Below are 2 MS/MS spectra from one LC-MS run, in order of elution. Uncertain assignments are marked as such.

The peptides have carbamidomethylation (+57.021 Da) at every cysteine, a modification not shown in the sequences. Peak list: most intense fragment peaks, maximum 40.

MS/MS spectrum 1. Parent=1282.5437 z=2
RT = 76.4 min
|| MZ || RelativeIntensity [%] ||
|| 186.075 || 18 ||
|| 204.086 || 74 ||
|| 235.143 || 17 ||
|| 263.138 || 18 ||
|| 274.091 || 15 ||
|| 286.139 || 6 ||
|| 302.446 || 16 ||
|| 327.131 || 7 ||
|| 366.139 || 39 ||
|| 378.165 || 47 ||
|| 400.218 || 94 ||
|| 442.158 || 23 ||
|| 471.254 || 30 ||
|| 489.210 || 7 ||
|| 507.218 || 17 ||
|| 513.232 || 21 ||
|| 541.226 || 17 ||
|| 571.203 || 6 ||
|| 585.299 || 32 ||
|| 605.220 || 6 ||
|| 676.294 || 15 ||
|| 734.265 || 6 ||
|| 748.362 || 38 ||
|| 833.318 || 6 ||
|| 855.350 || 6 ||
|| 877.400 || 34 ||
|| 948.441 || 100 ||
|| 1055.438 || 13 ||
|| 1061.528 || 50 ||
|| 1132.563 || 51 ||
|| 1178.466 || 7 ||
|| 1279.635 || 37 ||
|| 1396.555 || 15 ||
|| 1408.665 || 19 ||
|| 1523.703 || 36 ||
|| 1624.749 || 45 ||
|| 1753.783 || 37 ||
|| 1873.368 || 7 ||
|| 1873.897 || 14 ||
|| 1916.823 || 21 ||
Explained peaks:
378.165  b3
513.232  a4
263.138  b2
541.226  b4
507.218  y4
235.143  a2
1396.555  b11
1055.438  y9
489.210  y4-H2O
1178.466  b9
855.350  y7
Interpretation: VYDYYETDEFAIAEYNAP(+15.99)CSK (confidence 25%)
Neutral mass: 2563.073 Da

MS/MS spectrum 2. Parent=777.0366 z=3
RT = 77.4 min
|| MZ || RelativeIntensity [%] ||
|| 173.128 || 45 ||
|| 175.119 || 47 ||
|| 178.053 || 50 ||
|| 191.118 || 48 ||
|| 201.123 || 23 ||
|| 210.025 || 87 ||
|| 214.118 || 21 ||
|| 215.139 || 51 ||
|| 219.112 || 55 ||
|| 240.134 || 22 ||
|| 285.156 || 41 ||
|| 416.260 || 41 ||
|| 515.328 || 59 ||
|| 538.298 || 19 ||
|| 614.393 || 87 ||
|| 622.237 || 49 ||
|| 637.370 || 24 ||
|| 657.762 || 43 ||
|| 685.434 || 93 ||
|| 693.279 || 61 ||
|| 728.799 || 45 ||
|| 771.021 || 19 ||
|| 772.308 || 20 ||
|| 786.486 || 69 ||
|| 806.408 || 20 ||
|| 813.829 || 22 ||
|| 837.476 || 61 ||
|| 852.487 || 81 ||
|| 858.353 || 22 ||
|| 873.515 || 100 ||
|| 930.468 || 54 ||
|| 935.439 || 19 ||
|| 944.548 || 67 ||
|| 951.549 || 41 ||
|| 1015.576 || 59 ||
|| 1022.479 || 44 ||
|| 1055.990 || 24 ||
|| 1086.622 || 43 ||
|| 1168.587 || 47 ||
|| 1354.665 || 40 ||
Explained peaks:
873.515  y9
685.434  y7
614.393  y6
786.486  y8
944.548  y10
515.328  y5
219.112  b2
191.118  a2
175.119  y1
1086.622  y12
416.260  y4
214.118  internal VN
Interpretation: AFLEVNEEGSEAAASTAVVIAGR, carrying a potassium ion in place of a proton (+37.956 Da) at an undetermined site (confidence 90%)
Protein: Antithrombin-III (SERPINC1, P01008) | Species: Homo sapiens | Neutral mass: 2328.088 Da

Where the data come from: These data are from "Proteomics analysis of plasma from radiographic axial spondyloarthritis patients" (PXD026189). Organism(s): Homo sapiens. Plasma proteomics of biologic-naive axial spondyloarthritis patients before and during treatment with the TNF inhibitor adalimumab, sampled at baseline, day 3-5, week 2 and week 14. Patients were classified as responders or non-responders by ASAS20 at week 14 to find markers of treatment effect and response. Experimental condition: material: depleted plasma; time: baseline; treatment: none (pre-treatment); clinical group: axial spondyloarthritis, non-responder. Enzyme: trypsin. The measurements were made on Q Exactive HF.